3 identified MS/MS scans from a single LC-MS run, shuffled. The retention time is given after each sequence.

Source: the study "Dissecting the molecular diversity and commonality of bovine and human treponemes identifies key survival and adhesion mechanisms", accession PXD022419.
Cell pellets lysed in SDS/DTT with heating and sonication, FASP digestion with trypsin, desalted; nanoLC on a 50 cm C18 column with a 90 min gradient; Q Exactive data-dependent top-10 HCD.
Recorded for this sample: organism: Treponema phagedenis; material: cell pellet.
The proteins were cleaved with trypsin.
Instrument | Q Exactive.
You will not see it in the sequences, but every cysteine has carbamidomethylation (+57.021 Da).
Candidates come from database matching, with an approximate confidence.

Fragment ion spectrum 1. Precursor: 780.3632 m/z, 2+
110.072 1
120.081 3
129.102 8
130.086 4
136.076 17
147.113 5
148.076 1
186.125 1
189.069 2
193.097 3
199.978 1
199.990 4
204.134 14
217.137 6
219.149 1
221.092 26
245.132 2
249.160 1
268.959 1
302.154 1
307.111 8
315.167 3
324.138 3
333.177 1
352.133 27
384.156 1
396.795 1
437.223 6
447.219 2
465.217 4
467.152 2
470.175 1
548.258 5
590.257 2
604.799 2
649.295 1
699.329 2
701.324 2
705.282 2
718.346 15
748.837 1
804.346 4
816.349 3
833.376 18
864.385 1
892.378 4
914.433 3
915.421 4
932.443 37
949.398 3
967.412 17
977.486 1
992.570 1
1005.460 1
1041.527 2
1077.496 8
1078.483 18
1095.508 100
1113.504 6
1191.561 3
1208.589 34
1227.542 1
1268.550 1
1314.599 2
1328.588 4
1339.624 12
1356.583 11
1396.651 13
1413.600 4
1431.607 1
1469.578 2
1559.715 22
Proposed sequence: YGMIYVDRDNEGK
Chance of being right: 0.99
Alternatives: -
Ion assignments: [(147.113, "y1"), (204.134, "y2"), (333.177, "y3"), (447.219, "y4"), (718.346, "y6"), (833.376, "y7"), (932.443, "y8"), (1095.508, "y9"), (548.258, "y9++"), (1208.589, "y10"), (604.799, "y10++"), (1339.624, "y11"), (1396.651, "y12"), (221.092, "b2"), (352.133, "b3"), (465.217, "b4"), (1113.504, "b9"), (1227.542, "b10"), (1356.583, "b11"), (1413.600, "b12"), (129.102, "y1-H2O"), (130.086, "y1-NH3"), (186.125, "y2-H2O"), (315.167, "y3-H2O"), (701.324, "y6-NH3"), (816.349, "y7-NH3"), (914.433, "y8-H2O"), (915.421, "y8-NH3"), (1077.496, "y9-H2O"), (1078.483, "y9-NH3"), (1191.561, "y10-NH3"), (193.097, "a2"), (324.138, "a3"), (437.223, "a4"), (1328.588, "a11"), (1559.715, "parent"), (189.069, "int GM"), (217.137, "int MI-CO"), (245.132, "int MI"), (302.154, "int GMI"), (136.076, "immonium Y")]
Elution time: 36.5 minutes

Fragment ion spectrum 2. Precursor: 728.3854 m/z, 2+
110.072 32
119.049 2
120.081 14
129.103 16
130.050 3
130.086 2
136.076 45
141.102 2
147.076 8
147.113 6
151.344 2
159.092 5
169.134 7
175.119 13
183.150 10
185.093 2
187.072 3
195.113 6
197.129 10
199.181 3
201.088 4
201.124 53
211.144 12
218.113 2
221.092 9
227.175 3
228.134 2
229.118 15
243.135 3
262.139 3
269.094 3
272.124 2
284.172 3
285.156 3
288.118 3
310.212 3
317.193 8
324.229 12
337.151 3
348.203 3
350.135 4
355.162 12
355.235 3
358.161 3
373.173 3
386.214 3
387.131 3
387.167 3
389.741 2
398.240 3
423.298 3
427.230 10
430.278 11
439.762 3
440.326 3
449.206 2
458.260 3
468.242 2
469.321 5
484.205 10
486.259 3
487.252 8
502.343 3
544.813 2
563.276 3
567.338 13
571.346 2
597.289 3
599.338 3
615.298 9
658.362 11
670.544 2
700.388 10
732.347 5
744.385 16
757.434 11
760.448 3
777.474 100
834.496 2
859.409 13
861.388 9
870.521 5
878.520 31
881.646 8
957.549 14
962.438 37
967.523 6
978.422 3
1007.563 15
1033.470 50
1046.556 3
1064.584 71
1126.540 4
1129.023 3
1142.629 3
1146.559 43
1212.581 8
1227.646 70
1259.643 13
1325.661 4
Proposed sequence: DIYGETPLHIAAR
Chance of being right: 0.99
Alternatives: -
Ion assignments: [(175.119, "y1"), (317.193, "y3"), (430.278, "y4"), (567.338, "y5"), (777.474, "y7"), (878.520, "y8"), (439.762, "y8++"), (1007.563, "y9"), (1064.584, "y10"), (1227.646, "y11"), (229.118, "b2"), (449.206, "b4"), (760.448, "y7-NH3"), (201.124, "a2"), (183.150, "int PL-CO"), (187.072, "int GE"), (211.144, "int PL"), (221.092, "int YG"), (288.118, "int GET"), (348.203, "int PLH"), (350.135, "int YGE"), (110.072, "immonium H"), (136.076, "immonium Y")]
Apparently also in the isolation window: VPLLATEMQNSPR, charge 2, m/z 728.39; its peaks: b2 197.129, b3 310.212, b4 423.298, y6 732.347, y7 861.388, y8 962.438, y9 1033.470, y10 1146.559, y11 1259.643
Elution time: 47.6 minutes

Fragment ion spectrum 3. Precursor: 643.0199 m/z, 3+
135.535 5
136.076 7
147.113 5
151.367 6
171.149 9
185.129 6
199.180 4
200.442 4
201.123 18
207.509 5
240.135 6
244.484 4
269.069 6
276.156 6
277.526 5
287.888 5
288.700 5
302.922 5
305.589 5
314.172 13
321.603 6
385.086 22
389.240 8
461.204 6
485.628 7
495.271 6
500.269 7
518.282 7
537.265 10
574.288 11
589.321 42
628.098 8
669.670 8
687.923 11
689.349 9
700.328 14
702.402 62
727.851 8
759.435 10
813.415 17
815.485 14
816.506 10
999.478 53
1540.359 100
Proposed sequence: (pyro)-QKPAEYIADLLIAELEK
Chance of being right: 0.99
Alternatives: -
Ion assignments: [(147.113, "y1"), (276.156, "y2"), (389.240, "y3"), (518.282, "y4"), (589.321, "y5"), (702.402, "y6"), (815.485, "y7"), (240.135, "b2"), (537.265, "b5"), (700.328, "b6"), (813.415, "b7"), (999.478, "b9"), (500.269, "y4-H2O"), (185.129, "int IA"), (314.172, "int IAE"), (461.204, "int PAEY"), (574.288, "int PAEYI"), (136.076, "immonium Y")]
Elution time: 95.6 minutes